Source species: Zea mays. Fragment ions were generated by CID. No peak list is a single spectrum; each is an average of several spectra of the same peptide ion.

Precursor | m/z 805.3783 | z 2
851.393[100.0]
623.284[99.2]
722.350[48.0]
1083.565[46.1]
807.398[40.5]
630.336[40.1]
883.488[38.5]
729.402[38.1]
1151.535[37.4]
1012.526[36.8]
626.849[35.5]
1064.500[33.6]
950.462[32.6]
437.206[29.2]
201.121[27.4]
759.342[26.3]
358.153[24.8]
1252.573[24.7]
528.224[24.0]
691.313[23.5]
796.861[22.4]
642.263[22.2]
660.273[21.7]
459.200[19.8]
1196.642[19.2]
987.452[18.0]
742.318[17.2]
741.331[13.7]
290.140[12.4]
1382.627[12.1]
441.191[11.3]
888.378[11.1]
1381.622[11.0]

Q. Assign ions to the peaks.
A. 290.140 (y2); 437.206 (y3); 623.284 (y4); 722.350 (y5); 851.393 (y6); 950.462 (y7); 1064.500 (y8); 1151.535 (y9); 1252.573 (y10); 1381.622 (y11); 691.313 (y11++); 358.153 (b3); 459.200 (b4); 660.273 (b6); 759.342 (b7); 888.378 (b8); 987.452 (b9); 441.191 (b4-H2O); 528.224 (b5-H2O); 642.263 (b6-H2O); 741.331 (b7-H2O); 742.318 (b7-NH3); 201.121 (a2); 796.861 (parent-NH3++); 1382.627 (y11 iso1)

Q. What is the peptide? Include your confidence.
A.
  DIETSNVEVWFDR [high, 99%]

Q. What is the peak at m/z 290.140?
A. For m/z 290.140, the assignment is y2: the last 2 residues (DR), charge 1+.

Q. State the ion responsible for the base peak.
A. The peak at m/z 851.393 is y6: the last 6 residues (EVWFDR), charge 1+.

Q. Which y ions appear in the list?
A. y2, y3, y4, y5, y6, y7, y8, y9, y10 and y11.

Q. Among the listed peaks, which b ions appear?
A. b3, b4, b6, b7, b8 and b9.